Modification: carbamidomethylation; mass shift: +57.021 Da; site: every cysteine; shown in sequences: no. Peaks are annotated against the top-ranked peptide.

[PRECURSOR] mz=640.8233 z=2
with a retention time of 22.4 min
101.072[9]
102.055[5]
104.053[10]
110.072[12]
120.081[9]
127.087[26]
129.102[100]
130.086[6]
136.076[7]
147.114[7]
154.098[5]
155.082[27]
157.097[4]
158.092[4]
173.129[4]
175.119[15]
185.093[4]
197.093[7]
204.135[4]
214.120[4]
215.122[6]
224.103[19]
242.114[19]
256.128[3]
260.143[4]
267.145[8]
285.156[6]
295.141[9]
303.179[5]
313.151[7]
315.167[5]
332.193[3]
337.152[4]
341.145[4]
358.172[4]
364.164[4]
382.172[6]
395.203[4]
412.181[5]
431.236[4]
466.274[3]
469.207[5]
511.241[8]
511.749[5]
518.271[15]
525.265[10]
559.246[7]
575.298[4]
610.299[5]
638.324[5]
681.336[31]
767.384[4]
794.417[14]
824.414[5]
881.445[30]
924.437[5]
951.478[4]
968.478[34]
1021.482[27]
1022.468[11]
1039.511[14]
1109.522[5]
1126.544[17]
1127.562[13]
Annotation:
m/z 175.12: y1+
m/z 303.18: y3+
m/z 431.24: y4+
m/z 518.27: y5+
m/z 681.34: y6+
m/z 794.42: y7+
m/z 881.45: y8+
m/z 968.48: y9+
m/z 1039.51: y10+
m/z 1126.54: y11+
m/z 155.08: b2+
m/z 242.11: b3+
m/z 313.15: b4+
m/z 158.09: y1-NH3+
m/z 511.75: y10-NH3++
m/z 1109.52: y11-NH3+
m/z 224.10: b3-H2O+
m/z 295.14: b4-H2O+
m/z 382.17: b5-H2O+
m/z 469.21: b6-H2O+
m/z 127.09: a2+
m/z 214.12: a3+
m/z 285.16: a4+
m/z 157.10: internal PS-CO
m/z 185.09: internal PS
m/z 256.13: internal PSA
m/z 101.07: immonium Q
m/z 136.08: immonium Y
Interpretation: GPSASSLYSQGAR (probable)
PTMs: none
Molecular formula: C53H85N17O20
Backbone bonds with an ion: 10 of 12
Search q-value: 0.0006
Observed mass: 1279.632 Da

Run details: The enzyme used for digestion was trypsin. Fragmentation by HCD.